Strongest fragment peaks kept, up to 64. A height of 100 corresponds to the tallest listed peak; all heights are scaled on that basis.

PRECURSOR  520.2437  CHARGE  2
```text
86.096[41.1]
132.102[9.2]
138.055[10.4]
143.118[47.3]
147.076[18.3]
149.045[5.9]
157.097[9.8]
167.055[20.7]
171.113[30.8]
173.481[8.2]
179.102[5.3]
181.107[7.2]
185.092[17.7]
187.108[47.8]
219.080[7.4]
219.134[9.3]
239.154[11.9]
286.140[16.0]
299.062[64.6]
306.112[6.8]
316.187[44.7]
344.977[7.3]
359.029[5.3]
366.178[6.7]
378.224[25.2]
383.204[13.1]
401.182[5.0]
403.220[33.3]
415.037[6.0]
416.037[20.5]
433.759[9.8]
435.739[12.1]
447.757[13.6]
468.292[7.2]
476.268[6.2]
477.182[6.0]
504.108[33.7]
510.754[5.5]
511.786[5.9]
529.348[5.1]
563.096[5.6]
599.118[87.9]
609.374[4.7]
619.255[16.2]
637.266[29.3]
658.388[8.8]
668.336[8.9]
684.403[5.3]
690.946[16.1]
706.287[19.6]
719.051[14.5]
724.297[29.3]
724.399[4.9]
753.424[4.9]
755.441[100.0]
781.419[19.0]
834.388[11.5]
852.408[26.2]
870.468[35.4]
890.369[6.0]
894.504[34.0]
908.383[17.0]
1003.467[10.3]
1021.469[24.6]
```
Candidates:
  AM(ox)SPSFSPSL - firm
Mods: oxidation on M2
Monoisotopic mass: 1038.4692 Da
Intensity explained: 22%
Protein's organism: Homo sapiens
Observed mass: 1038.473 Da
Fragment assignments: y3 (316.19); immonium L/I (86.10); y4 (403.22); b6 (637.27); b7 (724.30); b7-H2O (706.29); b9 (908.38); b6-H2O (619.26); y2 (219.13); y1 (132.10); b2 (219.08); b3 (306.11); b9-H2O (890.37)

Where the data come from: Taxonomy: Homo sapiens. Recorded for this sample: run type: fraction series; strain: SK-N-MC expressing HLA-A*02:01; material: cells; health: Ewing sarcoma; treatment: untreated; extract: HLA class I peptides (bb7.2 immunoprecipitation); fraction: 1. No enzymatic digestion preceded the measurement of these peptides. Instrument = Orbitrap Fusion.